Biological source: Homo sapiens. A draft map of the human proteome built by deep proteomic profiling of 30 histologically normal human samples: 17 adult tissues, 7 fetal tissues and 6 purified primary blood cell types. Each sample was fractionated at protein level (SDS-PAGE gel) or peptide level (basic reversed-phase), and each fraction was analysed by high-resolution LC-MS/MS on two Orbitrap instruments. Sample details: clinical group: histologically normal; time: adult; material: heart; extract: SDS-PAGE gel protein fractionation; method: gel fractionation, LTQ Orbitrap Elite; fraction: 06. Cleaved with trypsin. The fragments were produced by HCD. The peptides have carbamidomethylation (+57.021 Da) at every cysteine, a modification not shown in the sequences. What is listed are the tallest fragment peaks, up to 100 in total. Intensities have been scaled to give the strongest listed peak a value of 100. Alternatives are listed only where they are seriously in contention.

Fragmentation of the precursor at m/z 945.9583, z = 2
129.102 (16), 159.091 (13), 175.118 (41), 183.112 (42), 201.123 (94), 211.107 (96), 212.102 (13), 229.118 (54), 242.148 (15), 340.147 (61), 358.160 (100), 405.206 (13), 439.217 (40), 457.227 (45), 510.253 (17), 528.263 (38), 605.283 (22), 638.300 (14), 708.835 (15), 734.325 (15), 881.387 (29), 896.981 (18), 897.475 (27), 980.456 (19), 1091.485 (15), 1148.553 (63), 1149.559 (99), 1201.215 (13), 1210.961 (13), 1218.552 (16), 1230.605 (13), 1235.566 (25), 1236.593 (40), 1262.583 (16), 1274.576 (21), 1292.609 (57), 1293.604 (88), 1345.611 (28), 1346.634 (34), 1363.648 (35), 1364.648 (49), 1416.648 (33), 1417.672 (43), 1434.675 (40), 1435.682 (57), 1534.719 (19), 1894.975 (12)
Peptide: [+42.0106]-SVEVAAGSPAVFEAETER (0.99)
Mods: acetylation on the N-terminus
Chemical formula: C81H127N21O31
Precursor mass error: +0.7 ppm
Explained intensity: 76%
Cleavages seen: 13 of 17
Protein match: Myosin-binding protein C, cardiac-type (MYBPC3, Q14896)
Protein positions: 18-35
Protein's organism: Homo sapiens
Precursor neutral mass: 1889.902 Da
Order not fixed by the main ion series: S1-V2, P9-A10, A14-E15, T16-E17
Fragment matches: 175.12 (y1) | 201.12 (a2) | 211.11 (b2-H2O) | 229.12 (b2) | 242.15 (int. VAA) | 340.15 (b3-H2O) | 358.16 (b3) | 405.21 (y3) | 439.22 (b4-H2O) | 457.23 (b4) | 510.25 (b5-H2O) | 528.26 (b5) | 605.28 (y5) | 638.30 (y12-NH3 2+) | 708.84 (y14-H2O 2+) | 734.33 (y6) | 881.39 (y7) | 980.46 (y8) | 1148.55 (y10) | 1218.55 (y11-NH3) | 1235.57 (y11) | 1274.58 (y12-H2O) | 1292.61 (y12) | 1293.60 (y12 M+1) | 1346.63 (y13-NH3) | 1363.65 (y13) | 1364.65 (y13 M+1) | 1416.65 (y14-H2O) | 1417.67 (y14-NH3) | 1434.68 (y14) | 1435.68 (y14 M+1)